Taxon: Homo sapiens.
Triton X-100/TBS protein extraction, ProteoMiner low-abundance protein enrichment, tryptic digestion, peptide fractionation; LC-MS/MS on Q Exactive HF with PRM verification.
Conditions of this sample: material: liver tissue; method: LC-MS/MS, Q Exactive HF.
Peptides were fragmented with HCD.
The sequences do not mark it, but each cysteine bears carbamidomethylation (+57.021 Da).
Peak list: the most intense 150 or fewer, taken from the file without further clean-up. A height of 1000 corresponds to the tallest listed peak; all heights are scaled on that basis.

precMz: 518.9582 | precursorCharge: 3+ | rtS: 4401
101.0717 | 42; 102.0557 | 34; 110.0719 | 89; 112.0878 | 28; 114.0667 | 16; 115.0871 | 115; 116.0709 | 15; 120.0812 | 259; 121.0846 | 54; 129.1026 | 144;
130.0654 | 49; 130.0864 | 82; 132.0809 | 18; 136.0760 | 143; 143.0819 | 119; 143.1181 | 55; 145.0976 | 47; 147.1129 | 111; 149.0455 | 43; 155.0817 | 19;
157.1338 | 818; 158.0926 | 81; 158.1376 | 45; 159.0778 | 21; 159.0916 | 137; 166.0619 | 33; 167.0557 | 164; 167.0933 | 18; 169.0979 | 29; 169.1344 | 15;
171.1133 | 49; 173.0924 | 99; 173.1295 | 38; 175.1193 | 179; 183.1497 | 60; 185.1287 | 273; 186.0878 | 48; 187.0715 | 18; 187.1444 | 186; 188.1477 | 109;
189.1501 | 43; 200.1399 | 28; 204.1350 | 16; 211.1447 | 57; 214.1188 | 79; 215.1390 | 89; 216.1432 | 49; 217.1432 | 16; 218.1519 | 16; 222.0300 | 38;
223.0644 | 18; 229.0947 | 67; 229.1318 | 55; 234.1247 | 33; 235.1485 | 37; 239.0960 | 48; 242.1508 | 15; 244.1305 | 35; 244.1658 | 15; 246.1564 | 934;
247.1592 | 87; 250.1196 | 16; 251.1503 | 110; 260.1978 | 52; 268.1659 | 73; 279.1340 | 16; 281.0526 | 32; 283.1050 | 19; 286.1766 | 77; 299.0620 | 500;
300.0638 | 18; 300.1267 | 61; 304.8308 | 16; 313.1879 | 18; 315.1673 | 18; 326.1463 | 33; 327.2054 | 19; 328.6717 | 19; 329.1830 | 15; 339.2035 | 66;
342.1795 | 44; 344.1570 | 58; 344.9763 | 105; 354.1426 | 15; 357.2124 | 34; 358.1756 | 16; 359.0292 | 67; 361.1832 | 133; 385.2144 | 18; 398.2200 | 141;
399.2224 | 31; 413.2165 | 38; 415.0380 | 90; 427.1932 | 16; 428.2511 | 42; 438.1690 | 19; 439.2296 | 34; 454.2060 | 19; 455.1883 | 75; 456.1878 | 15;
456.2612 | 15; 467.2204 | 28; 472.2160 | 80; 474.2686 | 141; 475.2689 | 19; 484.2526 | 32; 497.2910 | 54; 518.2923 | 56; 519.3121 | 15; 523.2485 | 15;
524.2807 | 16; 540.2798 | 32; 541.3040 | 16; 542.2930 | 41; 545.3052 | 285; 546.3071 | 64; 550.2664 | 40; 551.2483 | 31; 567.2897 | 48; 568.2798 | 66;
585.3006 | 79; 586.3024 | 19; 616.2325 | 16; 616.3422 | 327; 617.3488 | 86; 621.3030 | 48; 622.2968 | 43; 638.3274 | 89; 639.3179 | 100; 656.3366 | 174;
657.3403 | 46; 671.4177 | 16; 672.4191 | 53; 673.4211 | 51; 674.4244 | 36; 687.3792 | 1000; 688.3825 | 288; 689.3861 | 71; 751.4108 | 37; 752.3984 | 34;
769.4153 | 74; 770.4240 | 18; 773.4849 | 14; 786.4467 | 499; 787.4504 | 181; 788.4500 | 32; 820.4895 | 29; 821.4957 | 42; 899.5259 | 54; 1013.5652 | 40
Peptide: AITAANNLVAAAIDAR
Est. probability: 0.99
Elemental formula: C66H115N21O22
Calculated mass: 1553.8526 Da
Error: +0.1 ppm
Share of listed intensity explained: 62%
Bonds covered: 14 of 15
From protein: C-1-tetrahydrofolate synthase, cytoplasmic (MTHFD1, P11586)
Protein's organism: Homo sapiens
Fragment annotation: 175.1193 -> y_1; 246.1564 -> y_2; 361.1832 -> y_3; 474.2686 -> y_4; 545.3052 -> y_5; 616.3422 -> y_6; 687.3792 -> y_7; 786.4467 -> y_8; 899.5259 -> y_9; 185.1287 -> b_2; 286.1766 -> b_3; 357.2124 -> b_4; 428.2511 -> b_5; 542.2930 -> b_6; 656.3366 -> b_7; 769.4153 -> b_8; 158.0926 -> y_1-NH3; 229.1318 -> y_2-NH3; 344.1570 -> y_3-NH3; 456.2612 -> y_4-H2O; 385.2144 -> y_8-NH3(2+); 268.1659 -> b_3-H2O; 339.2035 -> b_4-H2O; 524.2807 -> b_6-H2O; 638.3274 -> b_7-H2O; 751.4108 -> b_8-H2O; 752.3984 -> b_8-NH3; 157.1338 -> a_2; 115.0871 -> AA-CO internal; 143.0819 -> AA internal; 143.1181 -> VA-CO internal; 145.0976 -> TA-CO internal; 155.0817 -> TA-H2O internal; 159.0778 -> DA-CO internal; 171.1133 -> VA internal; 173.0924 -> TA internal; 186.0878 -> AN internal; 187.0715 -> DA internal; 187.1444 -> IT-CO internal; 214.1188 -> AAA internal; 215.1390 -> IT internal; 229.0947 -> NN internal; 242.1508 -> VAA internal; 244.1305 -> TAA internal; 313.1879 -> VAAA internal; 327.2054 -> NLV internal; 342.1795 -> NNL internal; 358.1756 -> TAAN internal; 413.2165 -> ANNL internal; 112.0878 -> imm(R-NH3); 158.1376 -> a_2 13C; 247.1592 -> y_2 13C; 475.2689 -> y_4 13C; 546.3071 -> y_5 13C; 617.3488 -> y_6 13C; 657.3403 -> b_7 13C; 688.3825 -> y_7 13C; 689.3861 -> y_7 13C2; 770.4240 -> b_8 13C; 787.4504 -> y_8 13C; 788.4500 -> y_8 13C2